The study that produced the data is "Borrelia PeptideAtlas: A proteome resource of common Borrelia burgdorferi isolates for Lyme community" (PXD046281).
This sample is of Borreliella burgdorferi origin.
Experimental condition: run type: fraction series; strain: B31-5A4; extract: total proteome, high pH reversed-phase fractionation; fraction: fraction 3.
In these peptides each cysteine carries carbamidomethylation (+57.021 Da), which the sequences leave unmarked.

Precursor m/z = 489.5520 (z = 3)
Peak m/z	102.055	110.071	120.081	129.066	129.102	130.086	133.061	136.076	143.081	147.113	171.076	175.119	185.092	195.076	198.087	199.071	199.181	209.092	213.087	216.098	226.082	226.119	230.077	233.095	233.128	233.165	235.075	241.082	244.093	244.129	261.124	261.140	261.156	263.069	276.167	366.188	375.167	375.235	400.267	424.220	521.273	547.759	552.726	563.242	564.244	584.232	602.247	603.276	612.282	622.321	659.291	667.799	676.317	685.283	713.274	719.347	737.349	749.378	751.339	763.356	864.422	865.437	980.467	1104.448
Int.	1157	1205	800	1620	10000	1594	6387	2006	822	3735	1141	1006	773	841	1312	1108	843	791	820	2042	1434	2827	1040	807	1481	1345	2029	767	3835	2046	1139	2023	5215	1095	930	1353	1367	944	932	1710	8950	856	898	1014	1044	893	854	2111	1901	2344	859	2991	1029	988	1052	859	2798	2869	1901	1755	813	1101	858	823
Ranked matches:
#1 N(deam)QENDKDTPYNK | probable, 90%
#2 NQ(deam)ENDKDTPYNK | unlikely, 5%
These differ only in where the modification sits.
PTMs: deamidation on N1
Chemical formula: C60H91N17O26
Precursor mass error: +1.4 ppm
Matched intensity: 59%
Neutral mass: 1465.634 Da
Order not shown by the fragments: none
Peak labels under the best match: y(1) 147.113, y(2) 261.156, y(3) 424.220, y(4) 521.273, y(4)++ 261.140, y(5) 622.321, y(6) 737.349, y(7) 865.437, y(8) 980.467, y(9)++ 547.759, y(10)++ 612.282, y(11)++ 676.317, b(2) 244.093, y(1)-H2O 129.102, y(1)-NH3 130.086, y(2)-NH3 244.129, y(10)-H2O++ 603.276, y(11)-NH3++ 667.799, b(2)-H2O 226.082, b(6)-NH3 713.274, a(2) 216.098, int. ND 230.077, int. PY-CO 233.128, int. PY 261.124, int. PYN 375.167, E immonium 102.055, Y immonium 136.076